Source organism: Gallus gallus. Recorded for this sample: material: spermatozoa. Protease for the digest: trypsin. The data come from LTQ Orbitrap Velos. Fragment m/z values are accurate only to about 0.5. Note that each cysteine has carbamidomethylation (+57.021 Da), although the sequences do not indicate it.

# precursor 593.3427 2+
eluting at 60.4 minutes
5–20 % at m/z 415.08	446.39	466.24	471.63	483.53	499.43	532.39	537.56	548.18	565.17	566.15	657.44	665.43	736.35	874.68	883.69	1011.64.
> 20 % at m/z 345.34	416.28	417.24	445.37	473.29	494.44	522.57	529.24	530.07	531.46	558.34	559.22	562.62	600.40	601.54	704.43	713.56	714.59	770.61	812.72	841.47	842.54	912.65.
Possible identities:
  AACAVLALAAVR	99%
Modified residues: only the fixed ones; Molecular formula: C51H92N16O14S; Precursor mass error: +0.7 ppm; Matched intensity: 62%; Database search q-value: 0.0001; Protein match: glucose-6-phosphatase (G6PC3, A0A8V0ZVS0); Protein positions: 329-340; Protein's organism: Gallus gallus; Measured neutral mass: 1184.671 Da
Fragment assignments: 345.34 (y3), 416.28 (y4), 417.24 (y4 M+1), 445.37 (a5), 473.29 (b5), 522.57 (y10^2), 529.24 (y5), 530.07 (y5 M+1), 600.40 (y6), 601.54 (y6 M+1), 657.44 (b7), 713.56 (y7), 770.61 (b8), 812.72 (y8), 841.47 (b9), 842.54 (b9 M+1), 883.69 (y9), 912.65 (b10), 1011.64 (b11)